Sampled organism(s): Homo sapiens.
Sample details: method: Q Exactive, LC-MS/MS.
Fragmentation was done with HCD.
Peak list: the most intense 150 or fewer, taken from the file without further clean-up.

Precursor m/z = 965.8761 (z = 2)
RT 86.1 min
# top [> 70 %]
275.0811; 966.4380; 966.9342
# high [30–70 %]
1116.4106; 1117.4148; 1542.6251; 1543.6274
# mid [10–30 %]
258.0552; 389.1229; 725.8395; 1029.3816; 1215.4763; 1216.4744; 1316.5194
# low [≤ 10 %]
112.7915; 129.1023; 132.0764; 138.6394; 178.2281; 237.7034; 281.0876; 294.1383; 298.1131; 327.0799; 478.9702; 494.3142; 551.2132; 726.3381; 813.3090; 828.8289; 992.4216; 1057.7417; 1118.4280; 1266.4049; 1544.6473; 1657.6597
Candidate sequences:
#1 NC(cam)NPETVSTDFDEC(cam)DK (prob. 99%)
Molecular formula: C76H115N21O34S2
Theoretical neutral mass: 1929.7357 Da
Error: +1.0 ppm
Protein match: Carbamoyl-phosphate synthase [ammonia], mitochondrial (CPS1, P31327)
Neutral mass: 1929.738 Da
Residues the ladder does not order: N1-C2, P4-E5, T9-D10, F11-D12, E13-K16
Peak labels: 129.1023 (y1-H2O), 258.0552 (b2-NH3), 275.0811 (b2), 389.1229 (b3), 551.2132 (y4), 813.3090 (y6), 828.8289 (y14^2), 1029.3816 (y8), 1116.4106 (y9), 1117.4148 (y9 13C), 1118.4280 (y9 13C2), 1215.4763 (y10), 1216.4744 (y10 13C), 1316.5194 (y11), 1542.6251 (y13), 1543.6274 (y13 13C)